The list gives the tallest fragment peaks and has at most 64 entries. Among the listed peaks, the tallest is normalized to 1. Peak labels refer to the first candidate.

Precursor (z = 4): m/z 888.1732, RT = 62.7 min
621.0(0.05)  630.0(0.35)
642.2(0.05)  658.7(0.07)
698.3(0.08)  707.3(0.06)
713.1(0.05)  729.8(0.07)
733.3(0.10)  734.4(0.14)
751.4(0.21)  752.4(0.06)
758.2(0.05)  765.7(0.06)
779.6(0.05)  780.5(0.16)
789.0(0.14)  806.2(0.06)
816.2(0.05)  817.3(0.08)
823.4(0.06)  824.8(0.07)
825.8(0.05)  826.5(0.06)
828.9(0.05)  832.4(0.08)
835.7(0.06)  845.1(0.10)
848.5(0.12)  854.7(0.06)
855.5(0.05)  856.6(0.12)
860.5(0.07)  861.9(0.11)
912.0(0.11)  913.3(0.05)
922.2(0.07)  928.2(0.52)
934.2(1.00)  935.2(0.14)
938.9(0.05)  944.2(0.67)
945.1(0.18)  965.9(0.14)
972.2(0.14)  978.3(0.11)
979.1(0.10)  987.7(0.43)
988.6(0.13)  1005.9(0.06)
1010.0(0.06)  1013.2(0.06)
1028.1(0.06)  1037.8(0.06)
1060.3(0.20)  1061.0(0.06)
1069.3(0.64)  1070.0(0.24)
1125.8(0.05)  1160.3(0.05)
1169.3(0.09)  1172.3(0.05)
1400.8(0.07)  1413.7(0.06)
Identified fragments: 630.0 is y(19)+++; 733.3 is b(7)-H2O; 734.4 is b(7)-NH3; 751.4 is b(7); 752.4 is b(7) isotope; 780.5 is y(16)++; 789.0 is b(14)++; 845.1 is y(17)++; 848.5 is b(8); 934.2 is y(27)+++; 944.2 is y(19)++; 987.7 is y(20)++; 1060.3 is y(21)-H2O++; 1069.3 is y(21)++; 1125.8 is y(22)++; 1169.3 is y(23)++; 1413.7 is b(13)
Top candidate: SGSEYNLPAFM[Oxidation]SLYSPTETPSGSSTTPSSGRPLK [0.90]
Modified residues: oxidation on M11; Formula: C153H237N39O56S; Theoretical neutral mass: 3548.6617 Da; Precursor mass error: +0.6 ppm; Explained intensity: 52%; Backbone bonds with an ion: 9 of 33; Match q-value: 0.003; Protein's organism: Mus musculus; Neutral mass: 3548.664 Da; Stretches of unproven order: S1-L7, A9-M11, P16-T17, T19-K34

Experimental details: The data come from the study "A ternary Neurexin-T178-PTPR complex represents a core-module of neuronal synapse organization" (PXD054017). The study's record names Mus musculus and Rattus norvegicus. Sample details: material: brain membrane fraction; treatment: affinity purification with anti-NXPH1; method: Orbitrap Elite, CID top10. Enzyme: trypsin. Tandem mass spectra were obtained by CID. Fragment tolerance: 0.5 m/z.